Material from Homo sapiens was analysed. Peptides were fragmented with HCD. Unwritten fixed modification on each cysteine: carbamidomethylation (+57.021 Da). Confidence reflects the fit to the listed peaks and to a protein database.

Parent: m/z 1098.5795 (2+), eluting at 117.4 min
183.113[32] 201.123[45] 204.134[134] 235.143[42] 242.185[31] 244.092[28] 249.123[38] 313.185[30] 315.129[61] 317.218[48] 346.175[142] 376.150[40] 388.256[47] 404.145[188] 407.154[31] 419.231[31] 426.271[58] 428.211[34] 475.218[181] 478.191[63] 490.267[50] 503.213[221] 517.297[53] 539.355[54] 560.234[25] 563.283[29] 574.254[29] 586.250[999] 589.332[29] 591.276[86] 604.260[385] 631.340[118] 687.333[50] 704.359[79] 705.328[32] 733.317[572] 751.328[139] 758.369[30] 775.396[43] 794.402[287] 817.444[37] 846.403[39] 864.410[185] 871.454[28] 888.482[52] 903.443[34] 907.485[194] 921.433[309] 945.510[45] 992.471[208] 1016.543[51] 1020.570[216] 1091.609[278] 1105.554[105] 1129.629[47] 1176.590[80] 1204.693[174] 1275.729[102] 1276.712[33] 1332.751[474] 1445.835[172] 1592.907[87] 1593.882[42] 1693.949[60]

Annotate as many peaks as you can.
586.25 = b5-H2O, 733.32 = b6-H2O, 1332.75 = y13, 604.26 = b5, 921.43 = b8, 794.40 = y7, 1091.61 = y10, 503.21 = b4, 1020.57 = y9, 992.47 = b9, 907.49 = y8, 404.15 = b3, 864.41 = b7, 475.22 = a4, 1204.69 = y11, 1445.84 = y14, 751.33 = b6, 204.13 = y2, 631.34 = y6, 1105.55 = b10, 1275.73 = y12, 1592.91 = y15, 1176.59 = b11, 478.19 = internal-YNEA, 315.13 = internal-NEA, 1693.95 = y16, 517.30 = y5, 317.22 = y3, 388.26 = y4, 201.12 = internal-VT, 376.15 = a3, 846.40 = b7-H2O, 249.12 = internal-TF, 428.21 = internal-NEAL, 183.11 = internal-VT-H2O, 419.23 = internal-TFLG, 407.15 = internal-YNE, 242.19 = internal-LK, 313.19 = internal-GALA, 244.09 = internal-NE

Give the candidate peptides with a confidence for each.
1. [-17.0265]-QEYVTFLGALALIYNEALKG - 0.99

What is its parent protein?
Protein S100-A6 (S100A6, P06703), residues 71 to 90.

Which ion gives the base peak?
The peak at m/z 586.250 is b5-H2O: the first 5 residues (QEYVT), charge 1+ after loss of water.